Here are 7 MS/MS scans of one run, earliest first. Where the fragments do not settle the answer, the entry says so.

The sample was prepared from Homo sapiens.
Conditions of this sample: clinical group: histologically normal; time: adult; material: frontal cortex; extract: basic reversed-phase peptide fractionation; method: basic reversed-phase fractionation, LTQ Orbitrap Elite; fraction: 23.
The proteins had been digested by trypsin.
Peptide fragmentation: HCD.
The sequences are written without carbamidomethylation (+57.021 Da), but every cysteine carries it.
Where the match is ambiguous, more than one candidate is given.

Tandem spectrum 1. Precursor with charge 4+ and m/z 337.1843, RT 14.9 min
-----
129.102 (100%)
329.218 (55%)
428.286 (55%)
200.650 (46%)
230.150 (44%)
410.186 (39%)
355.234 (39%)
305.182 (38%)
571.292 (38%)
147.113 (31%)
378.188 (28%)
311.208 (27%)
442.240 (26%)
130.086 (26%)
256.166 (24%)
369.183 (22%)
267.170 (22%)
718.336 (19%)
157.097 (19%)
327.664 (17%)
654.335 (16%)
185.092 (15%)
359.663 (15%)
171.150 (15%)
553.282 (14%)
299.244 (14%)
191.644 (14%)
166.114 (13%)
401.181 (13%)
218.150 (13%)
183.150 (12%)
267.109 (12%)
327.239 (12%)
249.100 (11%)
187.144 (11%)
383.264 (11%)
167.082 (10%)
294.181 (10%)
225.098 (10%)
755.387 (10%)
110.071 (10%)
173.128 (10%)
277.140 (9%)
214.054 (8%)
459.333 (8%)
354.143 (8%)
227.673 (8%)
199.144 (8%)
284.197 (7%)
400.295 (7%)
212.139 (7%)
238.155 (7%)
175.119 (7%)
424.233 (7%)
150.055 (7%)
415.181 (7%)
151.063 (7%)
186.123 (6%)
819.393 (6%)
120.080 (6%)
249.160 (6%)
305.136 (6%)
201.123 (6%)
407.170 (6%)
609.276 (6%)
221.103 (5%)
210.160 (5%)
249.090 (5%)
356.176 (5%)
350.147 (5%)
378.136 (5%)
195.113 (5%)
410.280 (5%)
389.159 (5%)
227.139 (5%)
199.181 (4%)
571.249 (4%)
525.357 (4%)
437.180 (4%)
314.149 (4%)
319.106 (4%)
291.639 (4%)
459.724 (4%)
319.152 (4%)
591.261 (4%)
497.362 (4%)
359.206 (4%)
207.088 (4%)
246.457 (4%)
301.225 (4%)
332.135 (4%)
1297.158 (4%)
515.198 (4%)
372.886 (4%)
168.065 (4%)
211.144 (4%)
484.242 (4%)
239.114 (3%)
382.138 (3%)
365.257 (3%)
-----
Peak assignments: y1 +K (147.11); y2 +A (218.15); y3 +S (305.18); y4 +H (442.24); y6^2+ +M[Oxidation]E (359.66); y7^2+ +T (410.19); y8^2+ +V (459.72); b2 +TK (230.15); b3 +V (329.22); b4 +V (428.29); y1-H2O (129.10); y1-NH3 (130.09); y2-NH3 (201.12); y4-H2O (424.23); y5-H2O^2+ (277.14); y6-CH4SO^2+ (327.66); y7-CH4SO^2+ (378.19); y7-H2O^2+ (401.18); b2-H2O (212.14); b3-H2O (311.21); b4-H2O (410.28); a3 (301.23); a4 (400.30); internal KVV (327.24); internal EHS (354.14); internal TM[Oxidation]E (378.14); imm H (110.07)
Likeliest peptide: TKVVVTM[Oxidation]EHSAK
Reliability: almost certain
Chemical formula: C57H100N16O19S
Intensity explained: 47%
From protein: Succinyl-CoA:3-ketoacid coenzyme A transferase 1, mitochondrial (OXCT1, P55809)
Precursor neutral mass: 1344.708 Da
Residues the ladder does not order: T1-K2, M7-E8

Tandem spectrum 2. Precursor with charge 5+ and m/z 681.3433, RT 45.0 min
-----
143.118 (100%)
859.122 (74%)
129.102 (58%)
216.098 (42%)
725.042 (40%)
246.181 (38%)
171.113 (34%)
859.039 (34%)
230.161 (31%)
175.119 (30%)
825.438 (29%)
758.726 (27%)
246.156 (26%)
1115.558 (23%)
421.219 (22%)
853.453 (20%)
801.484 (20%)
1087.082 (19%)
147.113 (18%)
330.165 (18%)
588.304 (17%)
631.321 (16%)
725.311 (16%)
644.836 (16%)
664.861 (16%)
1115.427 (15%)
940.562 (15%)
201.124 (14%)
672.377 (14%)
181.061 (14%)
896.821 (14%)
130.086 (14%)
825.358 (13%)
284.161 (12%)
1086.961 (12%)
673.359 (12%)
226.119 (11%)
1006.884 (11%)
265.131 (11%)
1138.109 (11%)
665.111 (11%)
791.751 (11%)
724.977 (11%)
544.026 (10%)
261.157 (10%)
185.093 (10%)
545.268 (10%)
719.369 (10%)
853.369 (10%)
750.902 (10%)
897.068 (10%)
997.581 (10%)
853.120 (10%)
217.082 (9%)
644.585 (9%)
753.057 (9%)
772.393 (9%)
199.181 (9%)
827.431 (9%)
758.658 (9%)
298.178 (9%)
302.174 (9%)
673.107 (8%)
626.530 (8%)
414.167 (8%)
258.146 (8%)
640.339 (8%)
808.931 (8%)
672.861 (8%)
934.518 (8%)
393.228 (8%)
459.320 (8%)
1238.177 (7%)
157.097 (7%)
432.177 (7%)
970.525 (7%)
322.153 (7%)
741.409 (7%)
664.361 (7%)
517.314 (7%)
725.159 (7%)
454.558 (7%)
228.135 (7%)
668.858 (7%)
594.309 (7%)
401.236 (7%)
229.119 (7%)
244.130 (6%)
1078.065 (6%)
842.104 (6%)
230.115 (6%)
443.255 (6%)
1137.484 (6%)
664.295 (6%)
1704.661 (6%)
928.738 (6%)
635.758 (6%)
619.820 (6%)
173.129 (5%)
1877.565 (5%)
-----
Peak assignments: y1 +R (175.12); y3 +KR (459.32); y3^2+ (230.16); y10^3+ (454.56); b2 +GI (171.11); b3 +S (258.15); a2 (143.12)
Likeliest peptide: GISQTN[Deamidated]LITTVTPEKKAEEERDEEEDKRR
Reliability: about even
Could also be: GISQ[Deamidated]TNLITTVTPEKKAEEERDEEEDKRR (less likely)
Positional isomers that this scan does not fully resolve.
Precursor neutral mass: 3401.680 Da

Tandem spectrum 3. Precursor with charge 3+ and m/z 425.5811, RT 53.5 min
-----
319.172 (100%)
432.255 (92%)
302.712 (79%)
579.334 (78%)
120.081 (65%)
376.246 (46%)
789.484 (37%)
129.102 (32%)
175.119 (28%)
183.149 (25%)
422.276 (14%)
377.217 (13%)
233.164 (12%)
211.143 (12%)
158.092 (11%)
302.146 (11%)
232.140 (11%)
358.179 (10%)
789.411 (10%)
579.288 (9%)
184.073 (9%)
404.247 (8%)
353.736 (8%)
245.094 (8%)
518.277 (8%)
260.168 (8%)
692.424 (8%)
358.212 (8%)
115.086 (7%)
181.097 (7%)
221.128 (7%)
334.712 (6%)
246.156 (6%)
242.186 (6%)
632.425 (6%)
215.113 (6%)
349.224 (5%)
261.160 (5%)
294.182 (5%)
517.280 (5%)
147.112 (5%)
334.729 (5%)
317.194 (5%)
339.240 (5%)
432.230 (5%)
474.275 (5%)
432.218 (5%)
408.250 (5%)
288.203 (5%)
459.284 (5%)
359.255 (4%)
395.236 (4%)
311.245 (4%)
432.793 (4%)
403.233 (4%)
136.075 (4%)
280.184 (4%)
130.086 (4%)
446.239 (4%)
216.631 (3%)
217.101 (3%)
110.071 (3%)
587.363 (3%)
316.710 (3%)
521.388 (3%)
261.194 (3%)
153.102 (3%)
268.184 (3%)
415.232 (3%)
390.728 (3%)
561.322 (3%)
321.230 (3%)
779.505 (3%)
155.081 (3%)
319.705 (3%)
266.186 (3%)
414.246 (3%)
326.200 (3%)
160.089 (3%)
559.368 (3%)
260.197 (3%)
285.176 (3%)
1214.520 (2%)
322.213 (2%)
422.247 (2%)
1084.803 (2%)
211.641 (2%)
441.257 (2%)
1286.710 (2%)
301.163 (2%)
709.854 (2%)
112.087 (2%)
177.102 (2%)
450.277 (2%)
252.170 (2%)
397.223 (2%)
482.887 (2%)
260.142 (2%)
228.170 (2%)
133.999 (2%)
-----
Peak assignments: y1 +R (175.12); y2 +G (232.14); y3 +S (319.17); y3^2+ (160.09); y4 +L (432.26); y4^2+ (216.63); y5 +F (579.33); y7^2+ +PI (395.24); y8^2+ +K (459.28); b2 +M[Oxidation]P (245.09); b3 +L (358.18); b7^2+ (422.25); y1-NH3 (158.09); y2-NH3 (215.11); y3-H2O (301.16); y3-NH3 (302.15); y4-H2O (414.25); y4-NH3 (415.23); y5-H2O (561.32); y8-H2O^2+ (450.28); b2-CH4SO (181.10); b3-CH4SO (294.18); b4-CH4SO (422.28); a2 (217.10); prec-CH4SO^3+ (404.25); internal PL-CO (183.15); internal PL (211.14); internal IF-CO (233.16); internal LK (242.19); internal IF (261.16); internal PLK (339.24); internal PIF (358.21); imm R-NH3 (112.09); imm F (120.08)
Likeliest peptide: M[Oxidation]PLKPIFLSGR
Reliability: almost certain
Chemical formula: C59H99N15O14S
Intensity explained: 55%
From protein: Brefeldin A-inhibited guanine nucleotide-exchange protein 3 (ARFGEF3, Q5TH69)
Precursor neutral mass: 1273.721 Da
Residues the ladder does not order: M1-P2, P5-I6

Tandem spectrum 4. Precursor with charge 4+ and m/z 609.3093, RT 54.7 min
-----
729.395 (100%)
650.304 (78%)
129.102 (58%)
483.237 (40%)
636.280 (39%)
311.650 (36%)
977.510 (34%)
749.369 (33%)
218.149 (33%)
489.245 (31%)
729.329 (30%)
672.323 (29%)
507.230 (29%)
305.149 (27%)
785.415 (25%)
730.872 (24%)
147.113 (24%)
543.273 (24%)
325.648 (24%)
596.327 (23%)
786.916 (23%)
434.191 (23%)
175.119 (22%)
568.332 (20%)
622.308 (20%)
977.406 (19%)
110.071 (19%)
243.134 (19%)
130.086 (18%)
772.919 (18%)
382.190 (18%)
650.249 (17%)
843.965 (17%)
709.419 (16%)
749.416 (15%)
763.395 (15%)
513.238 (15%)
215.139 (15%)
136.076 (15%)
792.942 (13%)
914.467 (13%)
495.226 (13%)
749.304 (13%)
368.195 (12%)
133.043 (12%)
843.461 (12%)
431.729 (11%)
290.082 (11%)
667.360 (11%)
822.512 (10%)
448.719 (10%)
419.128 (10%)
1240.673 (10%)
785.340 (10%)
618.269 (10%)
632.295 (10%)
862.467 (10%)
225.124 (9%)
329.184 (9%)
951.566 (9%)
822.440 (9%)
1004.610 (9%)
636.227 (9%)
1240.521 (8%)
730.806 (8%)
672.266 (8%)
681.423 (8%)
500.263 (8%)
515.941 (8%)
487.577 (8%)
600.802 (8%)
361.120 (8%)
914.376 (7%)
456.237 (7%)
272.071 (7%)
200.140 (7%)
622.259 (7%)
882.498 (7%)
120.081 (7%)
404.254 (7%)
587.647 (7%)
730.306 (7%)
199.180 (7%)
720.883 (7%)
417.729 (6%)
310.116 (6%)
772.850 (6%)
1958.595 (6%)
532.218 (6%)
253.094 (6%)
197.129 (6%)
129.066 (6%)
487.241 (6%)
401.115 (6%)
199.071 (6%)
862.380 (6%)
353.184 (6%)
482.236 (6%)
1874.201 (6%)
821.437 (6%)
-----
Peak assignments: y1 +K (147.11); y2 +A (218.15); y4 +CE (507.23); y5 +E (636.28); b2 +[Gln->pyro-Glu]-QS (199.07); b5 +AKD (513.24); b6 +H (650.30); b6^2+ (325.65); b7^2+ +I (382.19); b8^2+ +V (431.73); b9^2+ +D (489.25); b13^3+ (487.24); y1-H2O (129.10); y1-NH3 (130.09); y2-H2O (200.14); y3-H2O (329.18); y5-H2O (618.27); y11-NH3^2+ (672.32); b5-H2O (495.23); imm H (110.07); imm C(cam) (133.04); b13^3+ iso1 (487.58)
Likeliest peptide: [Gln->pyro-Glu]-QSAKDHIVDPRDNILIECEAK
Reliability: highly likely
Chemical formula: C103H168N30O36S
Intensity explained: 31%
From protein: Neurofascin (NFASC, O94856)
Precursor neutral mass: 2433.208 Da
Residues the ladder does not order: Q1-S2, A3-D5, P10-N13, C18-E19

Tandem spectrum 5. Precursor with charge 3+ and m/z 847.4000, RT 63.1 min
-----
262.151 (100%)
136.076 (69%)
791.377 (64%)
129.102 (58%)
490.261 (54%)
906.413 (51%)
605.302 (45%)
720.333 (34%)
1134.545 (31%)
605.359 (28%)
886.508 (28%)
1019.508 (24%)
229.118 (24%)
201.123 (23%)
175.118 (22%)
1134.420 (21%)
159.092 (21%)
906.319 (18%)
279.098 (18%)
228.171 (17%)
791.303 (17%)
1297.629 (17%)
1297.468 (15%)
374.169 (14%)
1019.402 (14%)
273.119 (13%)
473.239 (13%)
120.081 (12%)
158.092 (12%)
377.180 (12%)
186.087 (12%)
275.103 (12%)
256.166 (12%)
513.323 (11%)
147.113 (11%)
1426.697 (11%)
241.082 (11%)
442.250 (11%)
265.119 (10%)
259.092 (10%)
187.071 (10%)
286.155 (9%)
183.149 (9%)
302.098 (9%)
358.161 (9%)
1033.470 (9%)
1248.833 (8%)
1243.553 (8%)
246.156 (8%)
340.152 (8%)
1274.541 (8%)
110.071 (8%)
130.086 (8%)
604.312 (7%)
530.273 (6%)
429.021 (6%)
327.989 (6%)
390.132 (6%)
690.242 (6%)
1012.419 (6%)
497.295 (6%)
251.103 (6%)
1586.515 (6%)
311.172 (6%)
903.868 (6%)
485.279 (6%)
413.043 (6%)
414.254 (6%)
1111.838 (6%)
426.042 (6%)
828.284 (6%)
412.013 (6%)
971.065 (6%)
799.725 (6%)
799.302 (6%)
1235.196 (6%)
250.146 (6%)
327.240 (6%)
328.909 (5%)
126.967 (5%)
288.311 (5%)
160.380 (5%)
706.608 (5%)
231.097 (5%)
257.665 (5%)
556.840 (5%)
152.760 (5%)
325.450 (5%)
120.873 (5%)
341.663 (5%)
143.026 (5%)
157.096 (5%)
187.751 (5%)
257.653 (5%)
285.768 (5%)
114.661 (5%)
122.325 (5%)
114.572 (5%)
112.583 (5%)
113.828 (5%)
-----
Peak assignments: y1 +R (175.12); y2 +S (262.15); y3 +N[Deamidated] (377.18); y4 +I (490.26); b2 +VK (228.17); b3 +V (327.24); b4 +W (513.32); y1-NH3 (158.09); y4-NH3 (473.24); internal SGQ (273.12); internal DAD (302.10); internal VEE-H2O (340.15); internal VEE (358.16); internal TSGQ (374.17); imm Y (136.08); imm W (159.09)
Likeliest peptide: VKVWTSGQVEEYDLDADDIN[Deamidated]SR
Reliability: highly likely
Chemical formula: C109H166N28O42
Intensity explained: 28%
From protein: Aquaporin-1 (AQP1, P29972)
Precursor neutral mass: 2539.178 Da
Residues the ladder does not order: V1-K2, T5-D18

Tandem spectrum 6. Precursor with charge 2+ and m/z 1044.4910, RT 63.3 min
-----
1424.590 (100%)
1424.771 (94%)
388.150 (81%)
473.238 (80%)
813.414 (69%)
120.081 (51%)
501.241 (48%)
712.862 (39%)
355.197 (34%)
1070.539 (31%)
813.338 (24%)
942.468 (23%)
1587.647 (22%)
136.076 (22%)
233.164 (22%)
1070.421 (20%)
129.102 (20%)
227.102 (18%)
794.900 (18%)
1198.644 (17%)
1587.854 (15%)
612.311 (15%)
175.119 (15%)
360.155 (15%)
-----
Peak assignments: y1 +R (175.12); b3 +[Gln->pyro-Glu]-QEF (388.15); b4 +I (501.24); a3 (360.16); a4 (473.24); internal PEK (355.20); imm F (120.08); imm Y (136.08)
Likeliest peptide: [Gln->pyro-Glu]-QEFIYPEKQEPYSAGYR
Reliability: about even
Precursor neutral mass: 2086.967 Da

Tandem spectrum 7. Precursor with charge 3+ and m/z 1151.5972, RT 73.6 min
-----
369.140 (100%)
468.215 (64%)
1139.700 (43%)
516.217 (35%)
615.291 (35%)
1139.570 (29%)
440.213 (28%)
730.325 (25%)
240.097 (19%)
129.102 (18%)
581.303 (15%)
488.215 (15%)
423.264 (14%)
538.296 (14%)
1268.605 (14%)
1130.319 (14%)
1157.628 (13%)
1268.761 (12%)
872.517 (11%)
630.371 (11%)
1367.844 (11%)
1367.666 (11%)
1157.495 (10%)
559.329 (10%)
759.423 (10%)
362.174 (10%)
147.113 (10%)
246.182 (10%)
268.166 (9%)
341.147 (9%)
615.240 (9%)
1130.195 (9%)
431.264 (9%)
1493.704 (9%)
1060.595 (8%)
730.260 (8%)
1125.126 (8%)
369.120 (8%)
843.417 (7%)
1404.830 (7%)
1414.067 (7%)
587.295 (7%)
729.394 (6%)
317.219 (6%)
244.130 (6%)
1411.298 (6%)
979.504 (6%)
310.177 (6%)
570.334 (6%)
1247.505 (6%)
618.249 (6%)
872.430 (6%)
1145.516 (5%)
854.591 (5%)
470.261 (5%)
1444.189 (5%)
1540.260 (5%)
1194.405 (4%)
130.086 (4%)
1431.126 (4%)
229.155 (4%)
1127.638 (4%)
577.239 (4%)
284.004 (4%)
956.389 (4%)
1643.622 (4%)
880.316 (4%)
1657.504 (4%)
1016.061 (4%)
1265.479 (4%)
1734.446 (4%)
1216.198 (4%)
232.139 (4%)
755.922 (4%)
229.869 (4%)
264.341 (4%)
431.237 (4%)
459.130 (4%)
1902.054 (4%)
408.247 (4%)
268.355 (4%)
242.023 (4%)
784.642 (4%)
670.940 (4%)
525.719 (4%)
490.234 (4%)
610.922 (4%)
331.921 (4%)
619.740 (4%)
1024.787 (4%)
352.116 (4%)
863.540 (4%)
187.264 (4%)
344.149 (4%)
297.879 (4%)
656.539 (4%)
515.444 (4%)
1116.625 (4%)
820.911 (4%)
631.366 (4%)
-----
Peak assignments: y1 +K (147.11); y2 +V (246.18); y3 +A (317.22); y4 +N (431.26); y5 +Q (559.33); y6 +A (630.37); y11^2+ (570.33); b17^2+ (979.50); y1-H2O (129.10); y1-NH3 (130.09); y2-NH3 (229.16); b2-NH3 (240.10); b3-NH3 (369.14); b4-NH3 (468.22); b5-NH3 (581.30); internal PAV (268.17); internal DLD (344.15); internal QEVI (470.26)
Likeliest peptide: QQEVIADKQMSVKEDLDKVEPAVIEAQNAVK
Reliability: about even
Precursor neutral mass: 3451.770 Da